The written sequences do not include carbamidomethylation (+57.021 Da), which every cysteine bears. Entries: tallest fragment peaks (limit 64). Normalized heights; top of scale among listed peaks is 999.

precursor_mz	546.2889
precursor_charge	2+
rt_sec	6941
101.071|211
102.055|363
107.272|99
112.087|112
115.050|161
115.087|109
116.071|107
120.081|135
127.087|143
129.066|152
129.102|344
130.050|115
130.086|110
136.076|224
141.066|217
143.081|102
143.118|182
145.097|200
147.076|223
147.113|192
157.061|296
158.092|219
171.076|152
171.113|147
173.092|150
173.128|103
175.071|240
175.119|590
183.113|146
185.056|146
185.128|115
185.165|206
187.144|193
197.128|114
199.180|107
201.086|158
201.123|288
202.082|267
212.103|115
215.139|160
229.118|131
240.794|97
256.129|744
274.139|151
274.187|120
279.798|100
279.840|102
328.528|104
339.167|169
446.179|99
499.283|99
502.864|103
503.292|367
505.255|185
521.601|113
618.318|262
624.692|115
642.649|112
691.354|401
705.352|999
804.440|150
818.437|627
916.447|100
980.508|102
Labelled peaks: y(1) 175.12, y(2) 274.19, y(5) 503.29, y(6) 618.32, y(7) 705.35, y(8) 818.44, b(2) 175.07, b(3) 274.14, y(1)-NH3 158.09, b(2)-H2O 157.06, b(3)-H2O 256.13, a(2) 147.08, immonium R-NH3 112.09
Interpretation: SSVLSDASAVR
Estimated confidence: 99%
Close rivals: none in contention
Elemental formula: C44H78N14O18; Theoretical neutral mass: 1090.5619 Da; Error: +1.3 ppm; Explained intensity: 38%; Bond coverage: 7 of 10; Species: Brugia malayi; Residues the ladder does not order: A7-A9

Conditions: Sample organism: Brugia malayi. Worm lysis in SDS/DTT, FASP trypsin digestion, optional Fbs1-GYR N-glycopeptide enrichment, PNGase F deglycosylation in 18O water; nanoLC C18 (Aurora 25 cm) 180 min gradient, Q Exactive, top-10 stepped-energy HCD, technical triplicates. Sample conditions: material: whole worms; time: adult male; treatment: PNGase F deglycosylation in 18O water; extract: total tryptic peptides (no enrichment). Protease used: trypsin. These spectra were measured on Q Exactive.